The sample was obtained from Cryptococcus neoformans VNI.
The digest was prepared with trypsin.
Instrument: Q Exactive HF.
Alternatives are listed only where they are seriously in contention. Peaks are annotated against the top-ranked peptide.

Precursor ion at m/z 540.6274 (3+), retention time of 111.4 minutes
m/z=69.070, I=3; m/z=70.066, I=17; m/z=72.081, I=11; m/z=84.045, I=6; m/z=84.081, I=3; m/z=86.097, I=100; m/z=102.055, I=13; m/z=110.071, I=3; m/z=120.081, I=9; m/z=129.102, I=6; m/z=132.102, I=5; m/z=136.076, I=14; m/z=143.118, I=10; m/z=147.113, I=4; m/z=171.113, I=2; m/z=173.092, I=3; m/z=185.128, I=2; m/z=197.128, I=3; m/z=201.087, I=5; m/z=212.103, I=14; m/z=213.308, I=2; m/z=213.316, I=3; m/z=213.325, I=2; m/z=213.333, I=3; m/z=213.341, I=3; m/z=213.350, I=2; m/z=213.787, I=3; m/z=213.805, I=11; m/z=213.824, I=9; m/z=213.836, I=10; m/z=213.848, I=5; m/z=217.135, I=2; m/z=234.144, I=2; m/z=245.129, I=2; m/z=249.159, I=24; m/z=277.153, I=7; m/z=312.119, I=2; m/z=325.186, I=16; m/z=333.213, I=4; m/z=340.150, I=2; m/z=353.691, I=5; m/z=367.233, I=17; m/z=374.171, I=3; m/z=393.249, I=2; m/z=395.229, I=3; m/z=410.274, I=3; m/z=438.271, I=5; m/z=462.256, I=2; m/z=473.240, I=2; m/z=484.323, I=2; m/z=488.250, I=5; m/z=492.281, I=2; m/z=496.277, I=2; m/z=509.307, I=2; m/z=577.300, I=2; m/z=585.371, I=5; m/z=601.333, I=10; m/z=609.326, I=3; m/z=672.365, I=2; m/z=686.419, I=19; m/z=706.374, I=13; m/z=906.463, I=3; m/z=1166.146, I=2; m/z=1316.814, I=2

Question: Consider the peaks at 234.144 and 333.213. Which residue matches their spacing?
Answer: Gap of 99.069 observed, consistent with residue mass 99.068 for valine (V).

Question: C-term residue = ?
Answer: Lysine, K.

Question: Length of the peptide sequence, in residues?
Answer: 14 amino acid residues.

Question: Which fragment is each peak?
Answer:
mz,ion
147.113,y1+ +K
234.144,y2+ +S
333.213,y3+ +V
462.256,y4+ +E
609.326,y5+ +F
706.374,y6+ +P
353.691,y6++
906.463,y8+ +AE
672.365,y12++
277.153,b2+ +YI
488.250,b4+ +PN
601.333,b5+ +L
129.102,y1-H2O+
249.159,a2+
173.092,internal-AE-CO
185.128,internal-IA
201.087,internal-AE
212.103,internal-PN
217.135,internal-PF-CO
245.129,internal-PF
325.186,internal-IPN
374.171,internal-EPF
438.271,internal-IPNL
473.240,internal-PFEV
509.307,internal-PNLIA
70.066,imm(P)
72.081,imm(V)
84.045,imm(E-H2O)
84.081,imm(K-NH3)
86.097,imm(L/I)
102.055,imm(E)
120.081,imm(F)
136.076,imm(Y)

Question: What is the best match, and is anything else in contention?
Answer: YIPNLIAEPFEVSK, confident

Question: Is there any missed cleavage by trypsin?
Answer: None present.

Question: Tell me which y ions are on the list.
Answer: y1, y2, y3, y4, y5, y6, y8 and y12.